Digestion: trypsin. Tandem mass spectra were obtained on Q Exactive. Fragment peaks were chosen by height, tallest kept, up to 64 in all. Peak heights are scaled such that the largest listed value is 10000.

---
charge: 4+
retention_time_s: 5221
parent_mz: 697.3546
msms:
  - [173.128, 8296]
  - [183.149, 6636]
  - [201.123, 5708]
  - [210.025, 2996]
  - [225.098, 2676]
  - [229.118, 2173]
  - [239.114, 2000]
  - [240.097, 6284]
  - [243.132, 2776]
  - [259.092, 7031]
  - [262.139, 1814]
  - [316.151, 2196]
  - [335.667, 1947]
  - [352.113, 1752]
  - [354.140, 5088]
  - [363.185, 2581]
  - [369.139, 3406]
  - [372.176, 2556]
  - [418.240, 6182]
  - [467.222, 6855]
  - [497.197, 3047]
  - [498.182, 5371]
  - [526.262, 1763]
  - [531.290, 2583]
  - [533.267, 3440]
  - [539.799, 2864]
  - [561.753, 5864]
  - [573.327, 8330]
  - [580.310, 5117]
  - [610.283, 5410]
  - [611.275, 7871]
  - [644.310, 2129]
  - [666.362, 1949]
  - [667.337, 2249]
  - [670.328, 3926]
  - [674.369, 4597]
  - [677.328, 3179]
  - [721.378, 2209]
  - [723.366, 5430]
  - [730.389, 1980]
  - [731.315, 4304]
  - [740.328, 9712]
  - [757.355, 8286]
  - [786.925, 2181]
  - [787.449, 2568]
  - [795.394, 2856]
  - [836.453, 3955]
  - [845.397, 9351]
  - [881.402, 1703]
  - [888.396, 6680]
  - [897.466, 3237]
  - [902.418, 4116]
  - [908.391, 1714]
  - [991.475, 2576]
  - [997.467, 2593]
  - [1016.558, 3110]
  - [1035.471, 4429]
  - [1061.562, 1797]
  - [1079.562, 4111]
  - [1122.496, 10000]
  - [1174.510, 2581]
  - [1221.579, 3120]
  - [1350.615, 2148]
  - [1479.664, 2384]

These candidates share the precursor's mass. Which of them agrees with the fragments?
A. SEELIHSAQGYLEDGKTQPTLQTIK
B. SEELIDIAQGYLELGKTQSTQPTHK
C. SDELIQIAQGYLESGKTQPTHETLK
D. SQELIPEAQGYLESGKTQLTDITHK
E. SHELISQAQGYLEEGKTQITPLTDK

E. For the b and y ions, the match counts are 0 for A, 0 for B, 0 for C, 0 for D and 15 for E.

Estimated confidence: 90%
Fragment assignments: [(225.098, "b2"), (262.139, "y2"), (354.140, "b3"), (363.185, "y3"), (372.176, "int(LEE)"), (467.222, "b4"), (526.262, "b10²⁺"), (573.327, "y5"), (580.310, "b5"), (667.337, "b6"), (674.369, "y6"), (721.378, "y13-H2O²⁺"), (730.389, "y13²⁺"), (786.925, "y14²⁺"), (787.449, "y7"), (795.394, "b7"), (991.475, "b18-H2O²⁺"), (1016.558, "y9")]
Probable second peptide in the scan: QQEELLLKNPIEEVSFMSHDKDR, charge 4, m/z 697.10; its peaks: y3 418.240, y4 533.267, y5 670.328, y6 757.355, y7 888.396, y9 1122.496